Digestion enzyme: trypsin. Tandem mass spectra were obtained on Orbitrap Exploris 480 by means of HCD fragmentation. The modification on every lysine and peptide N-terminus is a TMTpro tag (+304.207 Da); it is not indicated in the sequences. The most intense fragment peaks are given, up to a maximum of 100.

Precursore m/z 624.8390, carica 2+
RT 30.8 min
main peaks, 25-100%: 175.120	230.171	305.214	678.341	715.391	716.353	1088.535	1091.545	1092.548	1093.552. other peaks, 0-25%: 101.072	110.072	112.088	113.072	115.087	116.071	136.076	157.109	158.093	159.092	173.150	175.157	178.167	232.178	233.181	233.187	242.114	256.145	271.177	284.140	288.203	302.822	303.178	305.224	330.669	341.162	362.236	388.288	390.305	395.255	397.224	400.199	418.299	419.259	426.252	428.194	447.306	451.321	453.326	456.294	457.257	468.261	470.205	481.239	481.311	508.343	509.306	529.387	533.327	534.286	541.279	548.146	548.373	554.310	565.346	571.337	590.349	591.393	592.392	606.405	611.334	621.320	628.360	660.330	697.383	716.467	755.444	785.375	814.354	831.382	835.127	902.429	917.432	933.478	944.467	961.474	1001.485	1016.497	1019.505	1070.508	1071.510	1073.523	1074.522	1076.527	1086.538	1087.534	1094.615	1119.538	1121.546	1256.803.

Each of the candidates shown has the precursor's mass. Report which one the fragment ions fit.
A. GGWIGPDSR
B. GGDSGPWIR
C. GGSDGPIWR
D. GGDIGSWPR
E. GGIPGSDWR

B, sequence GGDSGPWIR. Matches among the b and y ions: 3 for A, 11 for B, 7 for C, 5 for D and 3 for E.

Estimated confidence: confident
Explained peaks: [(112.088, "imm. R-NH3"), (157.109, "y1-H2O"), (158.093, "y1-NH3"), (159.092, "imm. W"), (175.120, "y1"), (242.114, "internal-SGP"), (271.177, "y2-NH3"), (288.203, "y2"), (305.214, "intact tag"), (341.162, "internal-GPW"), (362.236, "b1"), (397.224, "internal-PWI"), (419.259, "b2"), (428.194, "internal-SGPW"), (457.257, "y3-NH3"), (534.286, "b3"), (554.310, "y4-NH3"), (571.337, "y4"), (611.334, "y5-NH3"), (621.320, "b4"), (628.360, "y5"), (660.330, "b5-H2O"), (678.341, "b5"), (697.383, "y6-H2O"), (715.391, "y6"), (933.478, "a7"), (961.474, "b7")]